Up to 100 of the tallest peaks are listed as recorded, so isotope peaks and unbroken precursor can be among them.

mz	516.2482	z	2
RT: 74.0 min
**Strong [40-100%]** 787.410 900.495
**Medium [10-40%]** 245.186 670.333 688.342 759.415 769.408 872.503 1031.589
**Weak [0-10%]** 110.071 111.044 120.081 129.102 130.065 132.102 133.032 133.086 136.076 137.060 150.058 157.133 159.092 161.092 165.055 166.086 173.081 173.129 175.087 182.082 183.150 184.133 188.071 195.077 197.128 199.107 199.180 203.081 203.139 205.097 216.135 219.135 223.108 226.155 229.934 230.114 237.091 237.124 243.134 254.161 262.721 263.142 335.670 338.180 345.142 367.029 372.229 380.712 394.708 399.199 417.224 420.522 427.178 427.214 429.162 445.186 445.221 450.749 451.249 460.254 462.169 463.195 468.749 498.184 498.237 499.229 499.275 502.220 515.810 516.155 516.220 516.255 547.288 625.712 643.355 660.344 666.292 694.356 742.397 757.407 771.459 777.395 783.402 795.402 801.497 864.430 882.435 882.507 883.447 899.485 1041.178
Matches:
  KPFSSFTSM | probable, 90%
Modified residues: none | Monoisotopic mass: 1030.4794 Da | Precursor error: +2.4 ppm | Explained intensity: 10% | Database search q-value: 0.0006 | From protein: Ras association domain-containing protein 6 (RASSF6, Q6ZTQ3)
Assigned peaks: b7 (795.40), y1 (150.06), F immonium (120.08), y2 (237.09), b6 (694.36), b8 (882.44), b8-H2O (864.43), b7-H2O (777.40), b5 (547.29), b2 (226.16), b4 (460.25)
Another precursor seems to contribute: RPYPSSVLI, 2+, precursor 516.30. Ions: y1 (132.10), y2 (245.19), b2 (254.16), b3 (417.22), b6 (688.34), b7 (787.41), b8 (900.50)

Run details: The sample under study is from Homo sapiens. Sample conditions: material: primary tumor tissue (colon); clinical group: mucinous adenocarcinoma; extract: HLA class I peptides (W6/32 immunoprecipitation). Protease digestion: not performed. Instrument = Orbitrap Ascend.